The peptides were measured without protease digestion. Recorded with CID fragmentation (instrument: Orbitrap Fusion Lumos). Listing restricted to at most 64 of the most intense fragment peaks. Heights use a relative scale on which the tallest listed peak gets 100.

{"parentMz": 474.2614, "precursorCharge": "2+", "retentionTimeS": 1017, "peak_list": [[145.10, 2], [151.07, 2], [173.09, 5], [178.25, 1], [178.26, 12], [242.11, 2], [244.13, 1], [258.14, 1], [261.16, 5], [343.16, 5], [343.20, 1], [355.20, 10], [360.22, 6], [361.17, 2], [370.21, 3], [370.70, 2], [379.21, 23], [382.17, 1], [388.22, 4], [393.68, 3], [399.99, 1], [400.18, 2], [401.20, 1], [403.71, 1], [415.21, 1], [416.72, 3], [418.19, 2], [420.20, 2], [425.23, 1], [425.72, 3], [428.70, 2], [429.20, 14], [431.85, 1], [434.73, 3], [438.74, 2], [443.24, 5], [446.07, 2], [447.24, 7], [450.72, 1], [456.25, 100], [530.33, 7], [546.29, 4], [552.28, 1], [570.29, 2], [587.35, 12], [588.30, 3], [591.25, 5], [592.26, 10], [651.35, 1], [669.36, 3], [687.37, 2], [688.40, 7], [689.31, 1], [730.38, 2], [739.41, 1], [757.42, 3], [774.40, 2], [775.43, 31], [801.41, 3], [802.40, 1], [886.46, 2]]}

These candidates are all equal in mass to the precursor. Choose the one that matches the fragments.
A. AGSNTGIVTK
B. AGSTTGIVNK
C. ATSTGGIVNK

C fits best. Matched b and y ions per candidate: 2 for A, 8 for B and 14 for C.

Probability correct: 99%
Matched peaks: 261.16: y2, 360.22: y3, 530.33: y5, 587.35: y6, 688.40: y7, 775.43: y8, 388.22: y8^2, 438.74: y9^2, 173.09: b2, 361.17: b4, 418.19: b5, 588.30: b7, 687.37: b8, 801.41: b9, 244.13: y2-17, 343.20: y3-17, 757.42: y8-18, 379.21: y8-18^2, 242.11: b3-18, 343.16: b4-18, 400.18: b5-18, 570.29: b7-18, 669.36: b8-18, 145.10: a2